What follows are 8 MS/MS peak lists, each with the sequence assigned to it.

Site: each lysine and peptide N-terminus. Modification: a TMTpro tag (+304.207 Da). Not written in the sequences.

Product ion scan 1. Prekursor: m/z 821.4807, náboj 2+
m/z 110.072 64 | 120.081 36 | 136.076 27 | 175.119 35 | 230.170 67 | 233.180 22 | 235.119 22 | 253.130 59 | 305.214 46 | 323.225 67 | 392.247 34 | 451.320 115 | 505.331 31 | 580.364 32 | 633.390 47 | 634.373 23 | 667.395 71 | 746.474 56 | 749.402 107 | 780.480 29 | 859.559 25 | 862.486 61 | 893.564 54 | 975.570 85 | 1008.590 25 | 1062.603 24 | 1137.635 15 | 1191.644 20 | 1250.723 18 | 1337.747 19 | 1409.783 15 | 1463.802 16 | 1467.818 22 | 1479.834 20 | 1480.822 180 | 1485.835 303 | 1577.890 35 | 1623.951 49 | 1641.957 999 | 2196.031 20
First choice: SLEDLLSEK (99%)
PTMs: only the fixed ones | Elemental formula: C60[13C]14H126N12[15N]4O24 | Theoretical neutral mass: 1640.9482 Da | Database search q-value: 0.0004 | Organism: Homo sapiens | Observed mass: 1640.947 Da
Assignments: 305.21: tag ion, 392.25: b_1, 451.32: y_1, 505.33: b_2, 580.36: y_2, 634.37: b_3, 667.40: y_3, 749.40: b_4, 780.48: y_4, 862.49: b_5, 893.56: y_5, 975.57: b_6, 1008.59: y_6, 1062.60: b_7, 1137.64: y_7, 1191.64: b_8, 1250.72: y_8, 1641.96: precursor

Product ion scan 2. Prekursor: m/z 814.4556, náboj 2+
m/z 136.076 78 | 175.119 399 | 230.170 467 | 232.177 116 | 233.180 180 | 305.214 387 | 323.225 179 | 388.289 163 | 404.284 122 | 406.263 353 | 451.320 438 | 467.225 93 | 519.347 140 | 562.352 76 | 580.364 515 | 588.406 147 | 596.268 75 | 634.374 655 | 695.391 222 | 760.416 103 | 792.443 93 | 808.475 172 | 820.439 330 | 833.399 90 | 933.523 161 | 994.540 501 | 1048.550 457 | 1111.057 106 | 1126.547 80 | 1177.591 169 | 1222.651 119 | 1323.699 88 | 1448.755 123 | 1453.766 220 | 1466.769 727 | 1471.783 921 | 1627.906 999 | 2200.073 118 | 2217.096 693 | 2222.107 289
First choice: TLDGELDEK (99%)
PTMs: only the fixed ones | Elemental formula: C58[13C]14H120N12[15N]4O25 | Theoretical neutral mass: 1626.8962 Da | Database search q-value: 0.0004 | Organism: Homo sapiens | Observed mass: 1626.897 Da
Assignments: 305.21: tag ion, 406.26: b_1, 451.32: y_1, 519.35: b_2, 562.35: y_2-H2O, 580.36: y_2, 634.37: b_3, 695.39: y_3, 792.44: a_5, 808.48: y_4, 820.44: b_5, 933.52: b_6, 994.54: y_6, 1048.55: b_7, 1177.59: b_8, 1222.65: y_8, 1627.91: precursor

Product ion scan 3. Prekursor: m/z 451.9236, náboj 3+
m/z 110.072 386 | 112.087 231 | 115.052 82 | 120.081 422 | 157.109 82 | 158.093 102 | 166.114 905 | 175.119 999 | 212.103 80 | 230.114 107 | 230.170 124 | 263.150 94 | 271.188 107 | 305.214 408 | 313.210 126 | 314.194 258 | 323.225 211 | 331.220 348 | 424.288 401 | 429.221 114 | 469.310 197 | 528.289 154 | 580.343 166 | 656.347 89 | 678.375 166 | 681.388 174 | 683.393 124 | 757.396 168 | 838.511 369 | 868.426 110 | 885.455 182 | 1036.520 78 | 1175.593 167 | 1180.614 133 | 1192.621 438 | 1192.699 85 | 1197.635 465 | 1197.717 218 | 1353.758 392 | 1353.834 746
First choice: FQTQVDRR (95%)
PTMs: only the fixed ones | Elemental formula: C52[13C]7H97N17[15N]2O17 | Theoretical neutral mass: 1352.7485 Da | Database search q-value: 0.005 | Organism: Homo sapiens | Observed mass: 1352.749 Da
Assignments: 112.09: immonium R-NH3, 120.08: immonium F, 157.11: y_1-H2O, 158.09: y_1-NH3, 166.11: y_2^2, 175.12: y_1, 212.10: int QT-H2O, 230.11: int QT, 305.21: tag ion, 313.21: y_2-H2O, 314.19: y_2-NH3, 331.22: y_2, 424.29: a_1, 429.22: y_3-NH3, 528.29: y_4-NH3, 580.34: b_2, 656.35: y_5-NH3, 681.39: b_3, 757.40: y_6-NH3, 885.46: y_7-NH3, 1353.76: precursor

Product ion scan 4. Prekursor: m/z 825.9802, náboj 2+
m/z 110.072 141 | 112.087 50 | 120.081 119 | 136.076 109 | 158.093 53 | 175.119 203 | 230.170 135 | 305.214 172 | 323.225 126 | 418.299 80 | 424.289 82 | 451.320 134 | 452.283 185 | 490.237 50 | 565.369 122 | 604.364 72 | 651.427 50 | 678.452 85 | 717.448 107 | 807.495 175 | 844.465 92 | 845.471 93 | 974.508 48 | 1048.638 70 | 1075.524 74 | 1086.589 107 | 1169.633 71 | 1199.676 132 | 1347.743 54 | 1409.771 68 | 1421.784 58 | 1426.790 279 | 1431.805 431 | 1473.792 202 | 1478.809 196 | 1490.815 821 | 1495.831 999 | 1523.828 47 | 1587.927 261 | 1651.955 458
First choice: FLLELQISNNR (99%)
PTMs: only the fixed ones | Elemental formula: C68[13C]7H124N18[15N]2O21 | Theoretical neutral mass: 1649.9425 Da | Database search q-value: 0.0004 | Organism: Homo sapiens | Observed mass: 1649.946 Da
Assignments: 112.09: immonium R-NH3, 120.08: immonium F, 158.09: y_1-NH3, 175.12: y_1, 305.21: tag ion, 424.29: a_1, 452.28: b_1, 490.24: y_4, 565.37: b_2, 678.45: b_3, 807.50: b_4, 844.47: y_7, 845.47: y_7 13C, 1048.64: b_6, 1086.59: y_9, 1199.68: y_10

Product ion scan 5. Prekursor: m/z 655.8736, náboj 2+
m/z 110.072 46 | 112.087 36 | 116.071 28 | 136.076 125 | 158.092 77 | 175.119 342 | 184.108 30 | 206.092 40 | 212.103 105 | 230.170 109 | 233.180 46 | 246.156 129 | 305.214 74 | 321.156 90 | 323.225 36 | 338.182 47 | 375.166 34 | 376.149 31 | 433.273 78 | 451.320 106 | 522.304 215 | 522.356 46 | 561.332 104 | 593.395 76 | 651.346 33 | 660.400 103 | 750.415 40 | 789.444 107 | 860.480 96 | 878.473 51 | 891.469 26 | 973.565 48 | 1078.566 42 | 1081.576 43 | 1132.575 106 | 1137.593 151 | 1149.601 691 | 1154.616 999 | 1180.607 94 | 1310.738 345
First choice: QQVEALYR (99%)
PTMs: only the fixed ones | Elemental formula: C52[13C]7H96N14[15N]2O17 | Theoretical neutral mass: 1309.7315 Da | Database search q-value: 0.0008 | Organism: Homo sapiens | Observed mass: 1309.733 Da
Assignments: 112.09: immonium R-NH3, 136.08: immonium Y, 158.09: y_1-NH3, 175.12: y_1, 305.21: tag ion, 321.16: y_2-NH3, 338.18: y_2, 433.27: b_1, 522.30: y_4, 561.33: b_2, 651.35: y_5, 660.40: b_3, 750.42: y_6, 789.44: b_4, 860.48: b_5, 878.47: y_7, 973.57: b_6, 1310.74: precursor

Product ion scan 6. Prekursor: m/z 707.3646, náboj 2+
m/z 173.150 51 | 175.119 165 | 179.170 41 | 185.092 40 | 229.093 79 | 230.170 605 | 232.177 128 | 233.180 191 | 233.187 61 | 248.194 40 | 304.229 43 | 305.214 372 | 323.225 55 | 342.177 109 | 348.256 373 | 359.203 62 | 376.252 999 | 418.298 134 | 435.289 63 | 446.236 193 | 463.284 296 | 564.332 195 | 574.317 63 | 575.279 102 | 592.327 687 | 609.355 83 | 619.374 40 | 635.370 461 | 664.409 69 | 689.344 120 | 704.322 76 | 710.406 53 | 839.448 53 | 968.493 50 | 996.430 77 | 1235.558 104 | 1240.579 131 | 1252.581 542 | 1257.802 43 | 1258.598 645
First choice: LYEEESPSR (90%)
PTMs: only the fixed ones | Elemental formula: C55[13C]7H97N13[15N]2O22 | Theoretical neutral mass: 1412.7108 Da | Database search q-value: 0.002 | Organism: Homo sapiens | Observed mass: 1412.715 Da
Assignments: 175.12: y_1, 305.21: tag ion, 342.18: y_3-NH3, 359.20: y_3, 418.30: b_1, 446.24: y_4, 575.28: y_5, 704.32: y_6, 710.41: b_3, 839.45: b_4, 968.49: b_5, 996.43: y_8

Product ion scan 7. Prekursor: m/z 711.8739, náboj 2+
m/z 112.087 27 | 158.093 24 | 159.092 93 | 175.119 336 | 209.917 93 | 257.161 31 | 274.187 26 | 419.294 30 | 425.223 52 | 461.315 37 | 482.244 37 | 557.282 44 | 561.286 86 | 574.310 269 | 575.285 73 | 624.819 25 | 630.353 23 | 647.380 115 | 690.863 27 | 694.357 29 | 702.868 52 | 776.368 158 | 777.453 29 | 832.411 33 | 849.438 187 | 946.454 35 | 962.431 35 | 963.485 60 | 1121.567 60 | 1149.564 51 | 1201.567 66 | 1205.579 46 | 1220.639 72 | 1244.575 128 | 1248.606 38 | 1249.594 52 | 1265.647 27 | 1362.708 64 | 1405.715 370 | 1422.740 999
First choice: RADSDNWVR (99%)
PTMs: only the fixed ones | Elemental formula: C54[13C]7H96N18[15N]2O19 | Theoretical neutral mass: 1421.7336 Da | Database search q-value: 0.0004 | Organism: Homo sapiens | Observed mass: 1421.733 Da
Assignments: 112.09: immonium R-NH3, 158.09: y_1-NH3, 159.09: immonium W, 175.12: y_1, 257.16: y_2-NH3, 274.19: y_2, 425.22: b_5^2, 461.32: b_1, 482.24: b_6^2, 557.28: y_4-NH3, 574.31: y_4, 575.29: b_7^2, 624.82: b_8^2, 630.35: b_3-NH3, 647.38: b_3, 702.87: precursor-H2O^2, 776.37: y_6, 832.41: b_5-NH3, 849.44: b_5, 946.45: b_6-NH3, 962.43: y_8, 963.49: b_6, 1121.57: a_7, 1149.56: b_7, 1422.74: precursor

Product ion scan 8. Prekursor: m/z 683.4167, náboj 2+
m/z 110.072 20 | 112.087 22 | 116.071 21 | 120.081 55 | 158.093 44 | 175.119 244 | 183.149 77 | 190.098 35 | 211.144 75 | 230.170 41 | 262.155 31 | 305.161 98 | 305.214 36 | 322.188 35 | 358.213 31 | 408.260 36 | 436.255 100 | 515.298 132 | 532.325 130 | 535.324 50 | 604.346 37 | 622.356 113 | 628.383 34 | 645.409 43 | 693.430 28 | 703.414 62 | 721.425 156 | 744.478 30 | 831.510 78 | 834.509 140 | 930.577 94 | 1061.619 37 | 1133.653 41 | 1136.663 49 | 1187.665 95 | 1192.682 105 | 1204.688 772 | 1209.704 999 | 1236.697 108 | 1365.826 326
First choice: MVSVLPIFR (99%)
PTMs: only the fixed ones | Elemental formula: C58[13C]7H109N13[15N]2O14S | Theoretical neutral mass: 1364.8175 Da | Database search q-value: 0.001 | Organism: Homo sapiens | Observed mass: 1364.819 Da
Assignments: 112.09: immonium R-NH3, 120.08: immonium F, 158.09: y_1-NH3, 175.12: y_1, 305.16: y_2-NH3, 305.21: tag ion, 322.19: y_2, 358.21: int PIF, 408.26: a_1, 436.26: b_1, 515.30: y_4-NH3, 532.33: y_4, 535.32: b_2, 604.35: b_3-H2O, 622.36: b_3, 628.38: y_5-NH3, 645.41: y_5, 693.43: a_4, 703.41: b_4-H2O, 721.43: b_4, 744.48: y_6, 831.51: y_7, 834.51: b_5, 930.58: y_8, 1365.83: precursor

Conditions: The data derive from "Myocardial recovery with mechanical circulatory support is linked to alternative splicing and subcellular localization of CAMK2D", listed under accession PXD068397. The sample was prepared from Homo sapiens. The digestion used trypsin. Measurements were performed with Q Exactive HF-X as the instrument. The software merged each recognised isotope cluster into one peak at charge 1.